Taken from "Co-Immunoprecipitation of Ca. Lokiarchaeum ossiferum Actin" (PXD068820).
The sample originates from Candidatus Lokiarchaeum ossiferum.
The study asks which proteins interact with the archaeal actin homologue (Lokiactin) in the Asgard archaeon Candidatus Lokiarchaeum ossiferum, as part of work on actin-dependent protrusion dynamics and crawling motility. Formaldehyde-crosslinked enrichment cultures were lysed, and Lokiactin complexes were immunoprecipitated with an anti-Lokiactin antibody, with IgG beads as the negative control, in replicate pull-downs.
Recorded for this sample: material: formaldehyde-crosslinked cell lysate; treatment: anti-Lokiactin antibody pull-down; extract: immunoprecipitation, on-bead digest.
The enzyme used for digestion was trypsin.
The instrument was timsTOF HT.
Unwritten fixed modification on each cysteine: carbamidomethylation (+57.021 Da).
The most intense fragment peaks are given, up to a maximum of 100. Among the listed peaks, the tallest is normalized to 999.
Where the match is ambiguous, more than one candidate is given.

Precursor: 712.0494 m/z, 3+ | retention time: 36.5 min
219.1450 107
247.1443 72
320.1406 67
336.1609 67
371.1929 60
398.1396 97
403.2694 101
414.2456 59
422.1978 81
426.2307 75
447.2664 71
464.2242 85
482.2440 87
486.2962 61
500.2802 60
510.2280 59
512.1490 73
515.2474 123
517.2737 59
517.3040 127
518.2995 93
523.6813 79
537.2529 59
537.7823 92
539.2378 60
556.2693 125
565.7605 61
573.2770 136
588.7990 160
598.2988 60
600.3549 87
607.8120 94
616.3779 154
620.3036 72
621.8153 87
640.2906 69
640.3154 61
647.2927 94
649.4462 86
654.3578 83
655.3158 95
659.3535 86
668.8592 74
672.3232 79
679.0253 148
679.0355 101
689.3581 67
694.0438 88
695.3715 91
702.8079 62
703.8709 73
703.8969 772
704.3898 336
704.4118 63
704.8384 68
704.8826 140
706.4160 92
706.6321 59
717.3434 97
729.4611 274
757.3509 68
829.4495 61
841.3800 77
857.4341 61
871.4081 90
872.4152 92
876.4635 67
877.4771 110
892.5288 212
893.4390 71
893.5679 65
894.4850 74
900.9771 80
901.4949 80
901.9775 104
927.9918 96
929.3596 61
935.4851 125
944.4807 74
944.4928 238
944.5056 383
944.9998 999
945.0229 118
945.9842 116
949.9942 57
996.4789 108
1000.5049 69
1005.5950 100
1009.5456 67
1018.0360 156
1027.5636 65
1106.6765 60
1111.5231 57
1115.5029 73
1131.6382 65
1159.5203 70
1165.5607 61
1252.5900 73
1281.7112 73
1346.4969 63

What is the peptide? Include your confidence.
VFSGSLHQGDTIYLVNQKK
Est. probability: 0.99

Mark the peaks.
219.1450: a2, 247.1443: b2, 403.2694: y3, 500.2802: y4-17, 517.3040: y4, 556.2693: b11-18(2+), 616.3779: y5, 621.8153: b12(2+), 679.0253: y18(3+), 695.3715: y12-17(2+), 703.8969: y12(2+), 729.4611: y6, 857.4341: b16-18(2+), 892.5288: y7, 900.9771: y16(2+), 935.4851: y17-18(2+), 944.5056: y17(2+), 1005.5950: y8, 1018.0360: y18(2+), 1106.6765: y9, 1111.5231: b11-18